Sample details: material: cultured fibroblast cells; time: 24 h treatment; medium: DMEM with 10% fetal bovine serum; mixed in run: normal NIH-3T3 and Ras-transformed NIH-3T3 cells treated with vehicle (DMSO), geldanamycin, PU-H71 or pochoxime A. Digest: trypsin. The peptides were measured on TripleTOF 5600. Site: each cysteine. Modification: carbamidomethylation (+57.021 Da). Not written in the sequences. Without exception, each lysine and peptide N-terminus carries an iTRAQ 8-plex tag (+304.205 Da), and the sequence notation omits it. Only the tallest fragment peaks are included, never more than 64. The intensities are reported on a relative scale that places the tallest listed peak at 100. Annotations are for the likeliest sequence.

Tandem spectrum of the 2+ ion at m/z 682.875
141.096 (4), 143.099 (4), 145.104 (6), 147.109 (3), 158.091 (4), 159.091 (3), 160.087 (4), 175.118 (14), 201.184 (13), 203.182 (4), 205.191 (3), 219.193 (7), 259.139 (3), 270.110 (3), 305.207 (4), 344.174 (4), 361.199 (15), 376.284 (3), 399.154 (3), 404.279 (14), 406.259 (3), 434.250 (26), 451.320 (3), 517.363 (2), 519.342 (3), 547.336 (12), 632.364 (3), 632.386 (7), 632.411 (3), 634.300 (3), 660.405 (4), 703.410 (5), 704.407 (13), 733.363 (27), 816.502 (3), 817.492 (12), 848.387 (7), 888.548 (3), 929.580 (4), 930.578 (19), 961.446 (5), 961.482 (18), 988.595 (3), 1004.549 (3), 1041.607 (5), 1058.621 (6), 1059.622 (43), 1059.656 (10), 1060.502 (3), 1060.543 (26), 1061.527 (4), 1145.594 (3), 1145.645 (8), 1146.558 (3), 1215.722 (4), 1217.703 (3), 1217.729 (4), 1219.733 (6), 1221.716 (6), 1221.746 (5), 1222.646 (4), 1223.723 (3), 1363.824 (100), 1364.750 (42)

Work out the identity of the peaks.
175.118 y1, 361.199 y2, 634.300 y5, 733.363 y6, 848.387 y7, 961.482 y8, 404.279 b1, 517.363 b2, 632.386 b3, 1004.549 b7, 158.091 y1-17, 344.174 y2-17, 376.284 a1, 1364.750 parent, 159.091 imm W

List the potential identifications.
VIDVGSEWR
Certainty: confident